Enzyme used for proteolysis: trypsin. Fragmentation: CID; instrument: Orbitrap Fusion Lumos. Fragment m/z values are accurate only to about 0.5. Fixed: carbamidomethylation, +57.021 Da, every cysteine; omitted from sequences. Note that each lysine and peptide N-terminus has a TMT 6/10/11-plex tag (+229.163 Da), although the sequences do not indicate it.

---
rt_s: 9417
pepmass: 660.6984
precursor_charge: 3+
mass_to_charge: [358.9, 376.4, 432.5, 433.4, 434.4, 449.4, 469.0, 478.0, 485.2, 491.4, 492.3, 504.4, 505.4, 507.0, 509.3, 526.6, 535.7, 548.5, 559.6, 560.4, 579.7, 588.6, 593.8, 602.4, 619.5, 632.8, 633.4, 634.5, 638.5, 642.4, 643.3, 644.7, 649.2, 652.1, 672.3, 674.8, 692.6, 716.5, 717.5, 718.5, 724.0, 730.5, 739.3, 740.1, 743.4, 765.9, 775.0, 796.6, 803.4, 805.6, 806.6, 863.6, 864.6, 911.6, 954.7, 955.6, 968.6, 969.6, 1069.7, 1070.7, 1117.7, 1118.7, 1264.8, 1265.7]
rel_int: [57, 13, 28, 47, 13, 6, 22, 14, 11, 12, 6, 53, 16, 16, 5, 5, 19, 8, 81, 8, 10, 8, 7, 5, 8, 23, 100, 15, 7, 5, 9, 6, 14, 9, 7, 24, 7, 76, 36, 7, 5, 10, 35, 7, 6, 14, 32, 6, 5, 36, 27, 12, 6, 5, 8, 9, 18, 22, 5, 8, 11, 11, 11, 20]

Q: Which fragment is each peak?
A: 559.6 b8++, 716.5 y4, 358.9 y4++, 717.5 y4 isotope, 432.5 y5++, 632.8 b9++, 469.0 b7-H2O++, 478.0 b7++, 649.2 y9++, 376.4 y1, 491.4 y2, 863.6 y5, 1264.8 b9, 1117.7 b8, 954.7 b7, 619.5 y3, 672.3 b10-H2O++, 864.6 y5 isotope, 449.4 b6++, 796.6 b5, 602.4 y3-NH3

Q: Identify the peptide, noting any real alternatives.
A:
#1 NPEILTGYFPQDK | near certain

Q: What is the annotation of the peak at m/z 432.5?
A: Ion: y5++. m/z: 432.5. Corresponds to the last 5 residues (FPQDK), charge 2+.

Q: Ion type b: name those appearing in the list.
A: b5, b6, b7, b8 and b9.

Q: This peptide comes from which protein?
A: Rotatin (RTTN, Q86VV8), residues 137 to 149.

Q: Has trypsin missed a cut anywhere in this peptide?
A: Zero.